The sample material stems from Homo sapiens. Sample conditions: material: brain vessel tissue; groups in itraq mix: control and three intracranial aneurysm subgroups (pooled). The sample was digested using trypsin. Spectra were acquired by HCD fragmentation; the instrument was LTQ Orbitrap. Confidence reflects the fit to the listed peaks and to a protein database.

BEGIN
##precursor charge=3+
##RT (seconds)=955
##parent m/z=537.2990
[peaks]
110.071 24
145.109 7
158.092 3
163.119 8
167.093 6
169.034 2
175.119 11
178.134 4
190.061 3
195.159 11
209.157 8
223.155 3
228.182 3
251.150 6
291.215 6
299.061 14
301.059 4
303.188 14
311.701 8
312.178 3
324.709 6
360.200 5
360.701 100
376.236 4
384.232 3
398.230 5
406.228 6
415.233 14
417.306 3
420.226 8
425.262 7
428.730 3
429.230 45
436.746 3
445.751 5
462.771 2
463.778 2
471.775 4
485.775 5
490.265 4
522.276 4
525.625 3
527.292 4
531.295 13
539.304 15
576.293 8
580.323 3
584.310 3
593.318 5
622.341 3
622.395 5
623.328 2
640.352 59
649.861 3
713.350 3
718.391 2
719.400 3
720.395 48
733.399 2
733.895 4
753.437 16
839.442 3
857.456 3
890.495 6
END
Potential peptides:
1. [iTRAQ4plex]-K[iTRAQ4plex]MGDHLTNLHR - 99%
PTMs: an iTRAQ 4-plex tag on the N-terminus and an iTRAQ 4-plex tag on K1
Chemical formula: C63[13C]6H116N22[15N]2O18S
Mass error: -0.6 ppm
Intensity explained: 74%
Backbone bonds with an ion: 9 of 10
From protein: Ferritin light chain (FTL, P02792)
Position in protein: 144-154
Taxon: Homo sapiens
Neutral mass: 1608.875 Da
Stretches of unproven order: M2-G3
Annotated peaks: 360.701 -> b4^2; 640.352 -> y5; 720.395 -> b4; 429.230 -> b5^2; 110.071 -> immonium H; 753.437 -> y6; 539.304 -> y4; 303.188 -> b3^2; 531.295 -> prec-H2O^3; 175.119 -> y1; 209.157 -> b1^2; 420.226 -> b5-H2O^2; 425.262 -> y3; 145.109 -> whole tag; 251.150 -> int HL; 890.495 -> y7; 445.751 -> y7^2; 593.318 -> b8^2; 485.775 -> b6^2; 527.292 -> b7-H2O^2; 522.276 -> y4-NH3; 223.155 -> int HL-CO; 857.456 -> b5; 417.306 -> b1; 436.746 -> y7-H2O^2; 649.861 -> b9^2; 158.092 -> y1-NH3; 839.442 -> b5-H2O; 622.341 -> y5-H2O; 584.310 -> b8-H2O^2; 312.178 -> y2; 623.328 -> y5-NH3; 718.391 -> b10^2